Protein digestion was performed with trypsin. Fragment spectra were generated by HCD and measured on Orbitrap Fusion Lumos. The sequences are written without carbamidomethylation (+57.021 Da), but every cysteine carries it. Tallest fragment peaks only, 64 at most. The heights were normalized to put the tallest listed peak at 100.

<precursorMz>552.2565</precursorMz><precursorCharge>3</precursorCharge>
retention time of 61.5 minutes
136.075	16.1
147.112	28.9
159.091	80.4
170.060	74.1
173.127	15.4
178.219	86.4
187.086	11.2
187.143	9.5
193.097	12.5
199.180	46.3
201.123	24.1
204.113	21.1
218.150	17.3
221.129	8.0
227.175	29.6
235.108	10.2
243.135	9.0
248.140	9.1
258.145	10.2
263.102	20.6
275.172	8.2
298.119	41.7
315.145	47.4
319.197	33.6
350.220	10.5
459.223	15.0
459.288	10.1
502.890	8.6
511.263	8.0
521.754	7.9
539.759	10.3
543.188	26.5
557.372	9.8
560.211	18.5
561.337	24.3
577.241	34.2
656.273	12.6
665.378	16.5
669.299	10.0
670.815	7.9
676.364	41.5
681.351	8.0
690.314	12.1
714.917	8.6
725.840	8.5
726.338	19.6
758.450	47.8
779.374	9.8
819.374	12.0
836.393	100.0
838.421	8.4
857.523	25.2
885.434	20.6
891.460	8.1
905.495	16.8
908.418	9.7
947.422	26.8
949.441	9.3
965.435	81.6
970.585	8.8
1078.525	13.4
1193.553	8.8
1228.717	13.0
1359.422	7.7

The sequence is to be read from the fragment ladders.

A neutral mass of 1653.748 Da follows from the precursor at m/z 552.2565 with charge 3+.

y ladder as read from the C-terminus, with water plus a proton (19.018) as the base:
y1 147.112: +128.094 = K
y2 218.150: +71.038 = A
y3 319.197: +101.047 = T
y ion 561.337: +242.140 = tentatively E + L/I, or K + N, order unknown
y ion 676.364: +115.027 = D
y ion 836.393: +160.029 = C(+57.02)
y ion 965.435: +129.042 = E
y ion 1078.525: +113.090 = L/I
y ion 1193.553: +115.028 = D
Taking the last y ion from MH+ leaves 461.20 = an open gap

From a start of one proton (1.007), the b ions read from the N-terminal end:
b2 315.145: +314.138 = tentatively Q + W, order unknown
b4 577.241: +262.096 = tentatively D + F, or M + M, order unknown
b5 690.314: +113.073 = L/I
b6 819.374: +129.060 = E

b 315.145 plus y 1193.553 differs from the neutral mass plus two protons by 147.06 = F

From these steps alone: [gap 314.138]FDLECD[gap 242.140]TAK. L stands for leucine or isoleucine, which have the same mass.

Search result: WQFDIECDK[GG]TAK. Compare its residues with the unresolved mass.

314.138 Da is WQ, whose residues add up to 314.138.
242.140 Da is K[GG], whose residues add up to 242.138.
Whole peptide: calculated 1653.746 Da, measured 1653.748.

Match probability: 99%
Fragment ions: y1 = 147.112, y2 = 218.150, y3 = 319.197, y4 = 561.337, y5 = 676.364, y6 = 836.393, y7 = 965.435, y8 = 1078.525, y8^2+ = 539.759, y9 = 1193.553, y10^2+ = 670.815, b2 = 315.145, b4 = 577.241, b5 = 690.314, b6 = 819.374, y2-17 = 201.123, y7-18 = 947.422, y11-18^2+ = 725.840, y11-17^2+ = 726.338, b2-17 = 298.119, b4-17 = 560.211, internal FD-28 = 235.108, internal IE = 243.135, internal FD = 263.102, internal DK[GG]T = 459.223, imm(W) = 159.091